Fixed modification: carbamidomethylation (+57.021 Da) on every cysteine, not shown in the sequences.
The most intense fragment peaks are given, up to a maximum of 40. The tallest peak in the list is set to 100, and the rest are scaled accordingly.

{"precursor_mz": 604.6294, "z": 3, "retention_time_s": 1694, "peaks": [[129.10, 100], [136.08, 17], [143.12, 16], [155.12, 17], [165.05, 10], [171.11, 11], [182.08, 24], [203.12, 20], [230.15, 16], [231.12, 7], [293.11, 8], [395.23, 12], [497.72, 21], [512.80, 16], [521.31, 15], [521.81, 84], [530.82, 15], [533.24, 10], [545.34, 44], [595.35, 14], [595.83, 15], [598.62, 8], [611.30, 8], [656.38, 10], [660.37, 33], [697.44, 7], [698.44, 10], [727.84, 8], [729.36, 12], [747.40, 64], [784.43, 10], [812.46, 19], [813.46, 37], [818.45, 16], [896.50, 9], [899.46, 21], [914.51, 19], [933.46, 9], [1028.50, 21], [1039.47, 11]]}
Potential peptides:
1. VMKHN[Deamidated]GPNDASDGTVRL (0.85)
Modified residues: deamidation on N5; Explained intensity: 27%; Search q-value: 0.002; Protein match: Heterogeneous nuclear ribonucleoprotein H3 (HNRNPH3, P31942); Residues whose order the peaks leave open: V1-M2, K3-N5, G6-N8, G13-L17
Peaks accounted for: 545.34 [y5] | 660.37 [y6 +D] | 747.40 [y7 +S] | 933.46 [y9 +DA] | 231.12 [b2 +VM] | 611.30 [b5 +KHN[Deamidated]] | 497.72 [b9^2] | 533.24 [b10^2 +A] | 203.12 [a2] | 598.62 [precursor-H2O^3]

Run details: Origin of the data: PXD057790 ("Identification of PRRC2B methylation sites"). Sample species: Homo sapiens. Proteins were cut into peptides with chymotrypsin. Fragmentation: HCD; instrument: Q Exactive.